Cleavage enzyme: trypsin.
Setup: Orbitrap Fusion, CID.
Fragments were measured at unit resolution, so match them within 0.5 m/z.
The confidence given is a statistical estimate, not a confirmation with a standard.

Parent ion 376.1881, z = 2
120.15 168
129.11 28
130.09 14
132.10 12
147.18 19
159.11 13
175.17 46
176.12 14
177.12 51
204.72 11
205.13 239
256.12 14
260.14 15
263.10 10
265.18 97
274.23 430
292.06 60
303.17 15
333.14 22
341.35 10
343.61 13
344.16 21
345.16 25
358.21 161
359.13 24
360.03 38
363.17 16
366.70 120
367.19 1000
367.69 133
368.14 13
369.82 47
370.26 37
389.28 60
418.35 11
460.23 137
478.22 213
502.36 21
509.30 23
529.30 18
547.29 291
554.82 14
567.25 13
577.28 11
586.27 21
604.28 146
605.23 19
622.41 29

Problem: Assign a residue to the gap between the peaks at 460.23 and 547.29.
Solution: Delta = 87.06; match: serine (S) (residue mass 87.03).

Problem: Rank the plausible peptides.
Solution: FGSADVR 99%

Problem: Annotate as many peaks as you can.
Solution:
367.19	precursor-H2O++
274.23	y2+
547.29	y5+
205.13	b2+
478.22	b5+
604.28	y6+
460.23	y4+
265.18	y5-H2O++
389.28	y3+
292.06	b3+
177.12	a2+
175.17	y1+
345.16	b4-H2O+
586.27	y6-H2O+
605.23	y6+ isotope